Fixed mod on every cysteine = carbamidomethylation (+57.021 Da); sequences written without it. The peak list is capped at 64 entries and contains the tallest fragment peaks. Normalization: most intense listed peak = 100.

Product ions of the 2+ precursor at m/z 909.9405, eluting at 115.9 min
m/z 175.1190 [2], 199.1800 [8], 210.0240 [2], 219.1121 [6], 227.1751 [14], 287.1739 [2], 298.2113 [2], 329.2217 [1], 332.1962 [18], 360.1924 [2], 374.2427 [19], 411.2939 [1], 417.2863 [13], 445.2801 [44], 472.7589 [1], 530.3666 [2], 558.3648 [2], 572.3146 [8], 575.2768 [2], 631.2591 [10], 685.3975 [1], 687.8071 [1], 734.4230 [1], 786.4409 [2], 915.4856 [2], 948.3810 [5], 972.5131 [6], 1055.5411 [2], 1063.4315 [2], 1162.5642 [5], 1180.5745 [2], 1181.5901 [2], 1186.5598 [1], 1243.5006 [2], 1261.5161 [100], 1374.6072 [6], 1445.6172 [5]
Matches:
- IIFAIPTDEEDEAAER [0.99]
Mass error: -1.0 ppm
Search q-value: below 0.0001
Fragment matches: 1261.5161 -> y11 | 445.2801 -> b4 | 374.2427 -> b3 | 332.1962 -> IFA internal | 227.1751 -> b2 | 417.2863 -> a4 | 631.2591 -> y11(2+) | 199.1800 -> a2 | 219.1121 -> FA internal | 1374.6072 -> y12 | 948.3810 -> y8 | 575.2768 -> y5 | 175.1190 -> y1 | 530.3666 -> a5 | 1243.5006 -> y11-18 | 558.3648 -> b5 | 687.8071 -> y12(2+)

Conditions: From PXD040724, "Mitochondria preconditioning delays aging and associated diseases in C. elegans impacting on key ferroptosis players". Organism of origin: Caenorhabditis elegans. The sample: material: whole worms; extract: tryptic digest of worm lysate. Peptides were generated by digestion with trypsin. Mass spectrometer: Q Exactive.